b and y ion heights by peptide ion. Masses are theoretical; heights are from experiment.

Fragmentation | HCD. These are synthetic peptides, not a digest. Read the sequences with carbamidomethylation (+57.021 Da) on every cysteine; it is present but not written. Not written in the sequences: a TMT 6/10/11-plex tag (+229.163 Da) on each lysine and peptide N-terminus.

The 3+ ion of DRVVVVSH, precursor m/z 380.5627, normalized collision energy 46
156.077	999	y1
243.109	140	y2
251.153	380	b2²⁺
300.687	140	b3²⁺
342.177	20	y3
345.197	240	b1
350.221	260	b4²⁺
399.755	110	b5²⁺
449.290	20	b6²⁺
501.298	30	b2
600.367	30	b3
699.435	60	b4
798.503	30	b5

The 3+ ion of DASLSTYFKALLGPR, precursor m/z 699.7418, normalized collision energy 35
272.172	200	y2
329.193	579	y3
345.197	999	b1
416.234	380	b2
442.277	250	y4
492.332	150	y7²⁺
503.266	519	b3
555.361	150	y5
565.866	190	y8²⁺
616.350	250	b4
626.398	260	y6
647.398	180	y9²⁺
697.922	160	y10²⁺
703.382	190	b5
736.414	470	b9²⁺
741.438	210	y11²⁺
771.932	539	b10²⁺
797.980	120	y12²⁺
804.430	170	b6
828.474	519	b11²⁺
841.496	150	y13²⁺
877.014	380	y14²⁺
885.016	290	b12²⁺
913.527	200	b13²⁺
962.053	190	b14²⁺
967.493	70	b7
983.656	80	y7
1114.562	50	b8
1130.725	80	y8
1293.788	40	y9
1394.836	30	y10
1481.868	30	y11

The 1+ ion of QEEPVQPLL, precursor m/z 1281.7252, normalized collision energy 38
245.186	70	y2
342.239	70	y3
358.229	480	b1
487.271	739	b2
616.314	999	b3
666.419	10	y6
713.367	470	b4
812.435	380	b5
940.494	300	b6
1037.547	10	b7
1150.631	20	b8

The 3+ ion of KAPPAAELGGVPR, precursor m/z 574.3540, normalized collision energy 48
175.119	416	y1
186.124	48	y3²⁺
272.172	571	y2
294.218	999	b1²⁺
329.736	856	b2²⁺
371.240	59	y3
378.263	500	b3²⁺
426.789	48	b4²⁺
428.262	107	y4
462.308	547	b5²⁺
485.283	357	y5
497.826	333	b6²⁺
532.298	12	y11²⁺
562.347	392	b7²⁺
587.428	380	b1
598.367	321	y6
618.889	36	b8²⁺
647.400	48	b9²⁺
658.465	143	b2
675.911	12	b10²⁺
727.410	71	y7
798.447	131	y8
869.484	119	y9
923.608	24	b5
966.537	166	y10
994.645	12	b6
1063.589	119	y11
1123.688	24	b7
1134.627	48	y12

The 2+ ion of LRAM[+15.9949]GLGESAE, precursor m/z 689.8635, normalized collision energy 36
148.060	999	y1
219.098	720	y2
306.130	235	y3
343.254	103	b1
387.728	59	b5²⁺
444.270	59	b6²⁺
472.781	103	b7²⁺
492.194	59	y5
499.355	103	b2
537.302	543	b8²⁺
580.818	661	b9²⁺
616.337	250	b10²⁺
887.533	44	b6
944.555	59	b7
1073.598	59	b8
1160.630	264	b9

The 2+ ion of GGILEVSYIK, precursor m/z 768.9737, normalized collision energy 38
287.192	100	b1
344.213	300	b2
376.276	999	y1
457.297	500	b3
489.360	266	y2
570.381	400	b4
652.423	166	y3
699.424	799	b5
739.455	400	y4
798.492	366	b6
838.524	233	y5
885.524	300	b7
967.566	133	y6
1048.588	133	b8
1080.650	133	y7
1161.672	200	b9
1250.756	33	y9

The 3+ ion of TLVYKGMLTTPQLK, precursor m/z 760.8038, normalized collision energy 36
331.218	170	b1
357.739	110	y4²⁺
376.276	999	y1
444.302	150	b2
489.360	290	y2
532.349	80	b5²⁺
543.370	200	b3
560.860	100	b6²⁺
617.418	70	y3
626.380	250	b7²⁺
682.922	230	b8²⁺
706.434	100	b4
714.471	609	y4
733.446	370	b9²⁺
783.970	240	b10²⁺
787.989	50	y10²⁺
815.519	80	y5
869.521	100	y11²⁺
896.526	80	b12²⁺
916.567	80	y6
953.068	60	b13²⁺
975.597	70	y13²⁺

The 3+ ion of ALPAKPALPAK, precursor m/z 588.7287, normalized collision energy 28
272.686	30	y3²⁺
301.207	130	b1
329.228	10	y4²⁺
376.276	60	y1
413.273	20	y6²⁺
414.291	280	b2
447.313	10	y2
470.323	729	b5²⁺
518.850	20	b6²⁺
544.366	599	y3
554.368	300	b7²⁺
582.381	20	b4
591.902	40	y7²⁺
610.910	999	b8²⁺
627.421	20	y8²⁺
657.450	80	y4
675.947	390	y9²⁺
694.955	30	b10²⁺
728.487	20	y5
732.489	110	y10²⁺
825.540	190	y6

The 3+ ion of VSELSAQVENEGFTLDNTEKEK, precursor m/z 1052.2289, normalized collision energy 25
329.239	200	b1
376.276	140	y1
431.792	170	y3²⁺
505.318	90	y2
545.313	130	b3
603.858	999	y6²⁺
658.397	110	b4
661.372	90	y7²⁺
717.914	90	y8²⁺
745.429	130	b5
768.438	100	y9²⁺
816.466	80	b6
841.972	50	y10²⁺
862.576	50	y3
870.483	260	y11²⁺
935.004	80	y12²⁺
944.525	180	b7
992.025	220	y13²⁺
1043.593	200	b8
1056.547	170	y14²⁺
1106.081	120	y15²⁺
1170.110	130	y16²⁺
1172.636	180	b9
1205.629	140	y17²⁺
1206.709	80	y6
1249.145	160	y18²⁺
1305.687	180	y19²⁺
1321.736	130	y7
1325.684	70	b20²⁺
1390.206	160	b21²⁺
1413.724	220	y21²⁺
1415.722	120	b11
1434.820	50	y8
1535.868	60	y9
1948.970	140	b16

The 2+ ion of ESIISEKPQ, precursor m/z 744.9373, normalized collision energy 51
147.076	130	y1
244.129	190	y2
359.213	619	b1
446.245	999	b2
559.329	470	b3
672.413	190	b4
759.445	110	b5
888.488	20	b6

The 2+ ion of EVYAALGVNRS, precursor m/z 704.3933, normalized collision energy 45
262.151	90	y2
359.213	999	b1
376.194	60	y3
458.281	470	b2
475.262	20	y4
532.284	90	y5
621.345	450	b3
645.368	50	y6
692.382	500	b4
716.405	50	y7
763.419	460	b5
787.442	70	y8
876.503	70	b6
933.524	120	b7
950.505	60	y9
1049.574	80	y10

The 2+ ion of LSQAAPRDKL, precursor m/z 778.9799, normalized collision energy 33
343.254	599	b1
429.274	50	y5²⁺
430.286	230	b2
477.290	70	b7²⁺
489.360	999	y2
500.311	30	y7²⁺
534.804	250	b8²⁺
558.345	260	b3
564.340	60	y8²⁺
604.387	130	y3
607.856	90	y9²⁺
629.382	270	b4
700.419	669	b5
713.433	280	b9²⁺
857.541	260	y5
928.578	170	y6
953.573	70	b7
999.615	180	y7
1068.600	490	b8
1127.673	160	y8
1214.705	450	y9